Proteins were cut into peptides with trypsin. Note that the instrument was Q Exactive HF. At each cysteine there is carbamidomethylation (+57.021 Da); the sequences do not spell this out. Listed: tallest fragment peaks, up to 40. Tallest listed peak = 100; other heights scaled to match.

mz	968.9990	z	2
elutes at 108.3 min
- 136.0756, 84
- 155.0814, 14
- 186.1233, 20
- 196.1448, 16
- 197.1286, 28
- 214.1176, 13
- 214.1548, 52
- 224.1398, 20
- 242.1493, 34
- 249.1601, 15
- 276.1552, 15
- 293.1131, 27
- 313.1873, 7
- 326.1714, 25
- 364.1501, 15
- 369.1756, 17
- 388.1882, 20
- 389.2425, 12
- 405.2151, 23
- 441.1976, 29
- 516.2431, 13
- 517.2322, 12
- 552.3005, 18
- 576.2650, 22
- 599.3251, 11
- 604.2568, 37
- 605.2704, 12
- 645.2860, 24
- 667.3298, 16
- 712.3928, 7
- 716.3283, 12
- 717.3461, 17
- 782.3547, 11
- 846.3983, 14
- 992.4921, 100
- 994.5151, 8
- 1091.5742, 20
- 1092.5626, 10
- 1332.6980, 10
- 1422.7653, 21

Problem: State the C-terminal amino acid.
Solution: Lysine, written K.

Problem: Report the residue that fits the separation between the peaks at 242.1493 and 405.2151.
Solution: The gap comes to 163.0658. The residue that fits is tyrosine (Y), residue mass 163.0633.

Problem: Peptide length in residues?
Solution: Its length is 17 residues.

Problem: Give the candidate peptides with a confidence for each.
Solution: {"QLYEAGALVPLDDYIEK": "99%"}

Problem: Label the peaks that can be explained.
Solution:
136.0756: immonium Y
197.1286: int. VP
214.1548: a2+
224.1398: b2-H2O+
242.1493: b2+
276.1552: y2+
293.1131: int. YE
313.1873: int. AGAL
326.1714: int. PLD
364.1501: int. YEA
388.1882: b3-NH3+
389.2425: y3+
405.2151: b3+
441.1976: int. PLDD
516.2431: b4-H2O+
517.2322: b4-NH3+
552.3005: y4+
604.2568: int. PLDDY
605.2704: int. PLDDY isotope
645.2860: b6-NH3+
667.3298: y5+
716.3283: b7-NH3+
717.3461: int. PLDDYI
782.3547: y6+
992.4921: y8+
1091.5742: y9+
1092.5626: y9+ isotope
1332.6980: y12+

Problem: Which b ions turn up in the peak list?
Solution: b2 and b3.

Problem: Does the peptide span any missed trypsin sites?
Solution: No.

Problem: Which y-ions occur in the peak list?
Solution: y2, y3, y4, y5, y6, y8, y9 and y12.

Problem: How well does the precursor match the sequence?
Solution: m/z calculated: 968.9988. Resulting error: +0.3 ppm.